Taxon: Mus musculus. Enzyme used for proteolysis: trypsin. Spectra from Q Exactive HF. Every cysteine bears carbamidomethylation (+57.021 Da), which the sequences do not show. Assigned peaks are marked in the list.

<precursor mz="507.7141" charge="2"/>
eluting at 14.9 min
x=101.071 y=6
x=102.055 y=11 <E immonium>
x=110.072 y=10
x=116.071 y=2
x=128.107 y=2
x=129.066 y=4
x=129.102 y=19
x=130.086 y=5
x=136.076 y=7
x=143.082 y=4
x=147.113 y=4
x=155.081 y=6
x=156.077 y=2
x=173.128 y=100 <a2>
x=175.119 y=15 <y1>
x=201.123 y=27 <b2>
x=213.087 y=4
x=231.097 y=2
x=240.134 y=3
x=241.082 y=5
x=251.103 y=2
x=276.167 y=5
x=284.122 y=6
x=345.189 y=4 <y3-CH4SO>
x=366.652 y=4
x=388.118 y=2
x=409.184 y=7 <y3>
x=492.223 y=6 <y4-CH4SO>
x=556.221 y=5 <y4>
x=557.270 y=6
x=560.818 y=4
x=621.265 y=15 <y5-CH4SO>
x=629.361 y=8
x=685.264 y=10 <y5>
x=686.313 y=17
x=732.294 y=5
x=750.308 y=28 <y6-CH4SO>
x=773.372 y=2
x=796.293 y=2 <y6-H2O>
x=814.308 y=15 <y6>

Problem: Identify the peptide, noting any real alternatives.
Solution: {"SLEEM(+15.99)SM(+15.99)R": "99%"}

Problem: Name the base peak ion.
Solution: m/z 173.128: a2, the first 2 residues (SL), charge 1+, minus CO.

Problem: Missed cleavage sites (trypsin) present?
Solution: No site was missed.

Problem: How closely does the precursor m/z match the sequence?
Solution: With a calculated m/z of 507.7152, the error comes to -2.1 ppm.

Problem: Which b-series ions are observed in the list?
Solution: b2.